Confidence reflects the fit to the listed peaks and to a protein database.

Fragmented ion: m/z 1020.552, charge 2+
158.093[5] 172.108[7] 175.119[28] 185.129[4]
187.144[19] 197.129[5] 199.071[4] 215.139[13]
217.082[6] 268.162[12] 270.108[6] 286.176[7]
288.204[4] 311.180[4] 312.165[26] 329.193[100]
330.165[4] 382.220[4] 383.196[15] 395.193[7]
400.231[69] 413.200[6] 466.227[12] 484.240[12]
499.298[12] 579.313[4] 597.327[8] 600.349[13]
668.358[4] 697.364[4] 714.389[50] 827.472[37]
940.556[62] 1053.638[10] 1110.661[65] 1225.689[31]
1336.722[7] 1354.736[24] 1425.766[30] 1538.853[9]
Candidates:
#1 TLASELAEDGILINTVAPGR (high)
Formula: C88H150N24O31; Monoisotopic mass: 2039.0899 Da; Backbone bonds with an ion: 16 of 19; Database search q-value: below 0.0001; Source protein: Short chain dehydrogenase family protein (BG04_3604, A0A0B6AFU7); Residues: 169-188; Organism: Priestia megaterium; Observed mass: 2039.089 Da; Order taken from the database: T1-L2, S4-E5, P18-G19
Assigned peaks: y3 = 329.19 | y4 = 400.23 | y11 = 1110.66 | y9 = 940.56 | y7 = 714.39 | y8 = 827.47 | y12 = 1225.69 | y14 = 1425.77 | y1 = 175.12 | y3-17 = 312.17 | y13 = 1354.74 | a2 = 187.14 | b2 = 215.14 | y6 = 600.35 | b3-18 = 268.16 | b5-18 = 484.24 | y5 = 499.30 | y10 = 1053.64 | y15 = 1538.85 | b6-18 = 597.33 | b3 = 286.18 | y13-18 = 1336.72 | SE internal = 217.08 | b2-18 = 197.13 | y1-17 = 158.09 | b7-18 = 668.36 | y7-17 = 697.36 | y4-18 = 382.22 | y3-18 = 311.18 | SEL internal = 330.17 | LA internal = 185.13 | SE-18 internal = 199.07

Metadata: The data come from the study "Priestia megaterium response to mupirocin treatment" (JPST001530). The analysed material came from Priestia megaterium NBRC 15308 = ATCC 14581. Digestion: trypsin. The measurements were made on Q Exactive.